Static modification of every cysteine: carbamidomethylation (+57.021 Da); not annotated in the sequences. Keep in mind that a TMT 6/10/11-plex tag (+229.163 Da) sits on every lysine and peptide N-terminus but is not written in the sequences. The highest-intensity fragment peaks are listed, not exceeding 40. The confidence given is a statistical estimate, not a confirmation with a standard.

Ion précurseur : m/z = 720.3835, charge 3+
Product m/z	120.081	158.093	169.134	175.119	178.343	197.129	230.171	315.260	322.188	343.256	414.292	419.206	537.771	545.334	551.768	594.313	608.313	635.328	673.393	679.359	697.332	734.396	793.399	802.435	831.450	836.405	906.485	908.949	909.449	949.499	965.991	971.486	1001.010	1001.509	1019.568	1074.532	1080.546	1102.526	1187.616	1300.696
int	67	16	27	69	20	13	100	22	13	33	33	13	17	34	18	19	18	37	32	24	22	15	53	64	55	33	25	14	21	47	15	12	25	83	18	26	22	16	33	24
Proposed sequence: unidentified
Precursor neutral mass: 2158.129 Da

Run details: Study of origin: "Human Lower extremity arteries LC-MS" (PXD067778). Sample origin: Homo sapiens. Conditions of this sample: material: lower extremity artery. Protein cleavage by trypsin. Instrument and fragmentation method: TripleTOF 5600, HCD.